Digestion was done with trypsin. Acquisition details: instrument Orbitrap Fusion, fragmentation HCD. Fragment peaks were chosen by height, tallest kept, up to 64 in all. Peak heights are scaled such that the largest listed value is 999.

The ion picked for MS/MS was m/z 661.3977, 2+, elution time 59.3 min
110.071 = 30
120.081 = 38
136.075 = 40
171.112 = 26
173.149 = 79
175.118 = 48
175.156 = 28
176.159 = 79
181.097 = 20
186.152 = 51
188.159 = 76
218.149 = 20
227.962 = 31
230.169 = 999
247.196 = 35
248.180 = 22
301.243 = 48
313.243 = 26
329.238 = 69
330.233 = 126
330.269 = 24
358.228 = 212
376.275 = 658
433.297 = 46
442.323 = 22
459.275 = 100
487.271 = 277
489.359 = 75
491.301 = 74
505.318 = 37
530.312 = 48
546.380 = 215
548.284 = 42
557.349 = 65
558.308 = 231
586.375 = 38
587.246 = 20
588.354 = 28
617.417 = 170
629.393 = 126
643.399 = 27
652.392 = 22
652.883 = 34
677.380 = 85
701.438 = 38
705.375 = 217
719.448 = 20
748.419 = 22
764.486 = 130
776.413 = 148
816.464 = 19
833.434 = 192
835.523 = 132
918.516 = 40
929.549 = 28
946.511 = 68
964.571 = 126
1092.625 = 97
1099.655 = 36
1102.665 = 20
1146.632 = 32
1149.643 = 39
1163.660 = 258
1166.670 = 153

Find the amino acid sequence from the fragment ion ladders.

The uncharged mass of the precursor at m/z 661.3977 (2+) is 1320.781 Da.

We read the y series from the C-terminus, starting from water plus a proton (19.018):
y1 376.275: +357.257 = K(+229.16)
y2 489.359: +113.084 = L/I
y3 546.380: +57.021 = G
y4 617.417: +71.037 = A
y5 764.486: +147.069 = F
y6 835.523: +71.037 = A
y7 964.571: +129.048 = E
MH+ - last y ion: 357.22 = Q with the terminal +229.16

b ladder, read from the N-terminal end, beginning with a proton (1.007):
b1 358.228: +357.221 = Q with the terminal +229.16
b2 487.271: +129.043 = E
b3 558.308: +71.037 = A
b4 705.375: +147.067 = F
b5 776.413: +71.038 = A
b6 833.434: +57.021 = G
b7 946.511: +113.077 = L/I
Remainder from the last b ion to MH+ minus water: 357.27 = K(+229.16)

The peptide in the match is [+229.1629]-QEAFAGLK[+229.1629], at 1320.781 Da by calculation. These steps cannot tell L from I.

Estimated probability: 0.99
Annotated peaks: 376.275 -> y1, 489.359 -> y2, 546.380 -> y3, 617.417 -> y4, 764.486 -> y5, 835.523 -> y6, 964.571 -> y7, 358.228 -> b1, 487.271 -> b2, 558.308 -> b3, 705.375 -> b4, 776.413 -> b5, 833.434 -> b6, 946.511 -> b7, 330.233 -> a1, 459.275 -> a2, 530.312 -> a3, 677.380 -> a4, 748.419 -> a5, 652.392 -> precursor-H2O 2+, 652.883 -> precursor-NH3 2+, 171.112 -> internal-GL, 120.081 -> Imm-F, 230.169 -> whole tag